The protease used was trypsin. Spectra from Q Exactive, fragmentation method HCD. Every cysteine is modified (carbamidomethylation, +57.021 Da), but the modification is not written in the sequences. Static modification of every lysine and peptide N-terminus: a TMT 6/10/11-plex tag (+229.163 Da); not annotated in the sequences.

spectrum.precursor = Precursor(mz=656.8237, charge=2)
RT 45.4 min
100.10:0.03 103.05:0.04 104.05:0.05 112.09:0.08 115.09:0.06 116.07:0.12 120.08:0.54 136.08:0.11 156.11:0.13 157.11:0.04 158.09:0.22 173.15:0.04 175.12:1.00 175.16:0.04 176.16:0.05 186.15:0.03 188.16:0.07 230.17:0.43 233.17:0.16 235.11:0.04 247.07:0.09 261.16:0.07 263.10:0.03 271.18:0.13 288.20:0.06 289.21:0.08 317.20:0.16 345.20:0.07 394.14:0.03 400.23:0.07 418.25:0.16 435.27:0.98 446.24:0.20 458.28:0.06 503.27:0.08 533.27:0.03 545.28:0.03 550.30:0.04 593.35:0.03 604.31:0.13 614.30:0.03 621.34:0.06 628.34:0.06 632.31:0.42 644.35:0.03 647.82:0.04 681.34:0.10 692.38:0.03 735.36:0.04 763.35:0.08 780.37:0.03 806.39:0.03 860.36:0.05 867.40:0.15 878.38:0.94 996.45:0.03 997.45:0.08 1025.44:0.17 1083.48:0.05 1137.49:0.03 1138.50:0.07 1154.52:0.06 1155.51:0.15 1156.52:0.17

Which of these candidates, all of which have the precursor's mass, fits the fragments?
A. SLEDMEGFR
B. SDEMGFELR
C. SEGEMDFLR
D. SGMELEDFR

C fits best. Matches (b and y ions) = 3 for A, 6 for B, 14 for C and 3 for D.

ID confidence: 0.99
Explained peaks:
  175.12 y1
  435.27 y3
  878.38 b6
  120.08 F immonium
  230.17 tag ion
  632.31 b4
  158.09 y1-NH3
  446.24 b2
  1025.44 b7
  233.17 int FL-CO
  418.25 a2
  317.20 b1
  867.40 y7
  604.31 a4
  271.18 y2-NH3
  681.34 y5
  247.07 int MD
  997.45 a7
  763.35 b5
  503.27 b3
  112.09 R-NH3 immonium
  289.21 a1
  261.16 int FL
  288.20 y2
  860.36 b6-H2O
  104.05 M immonium
  735.36 a5
  550.30 y4
  647.82 parent-H2O++
  157.11 y1-H2O
  235.11 int DF-CO
  394.14 int MDF
  996.45 y8
  263.10 int DF
  614.30 b4-H2O
  533.27 y4-NH3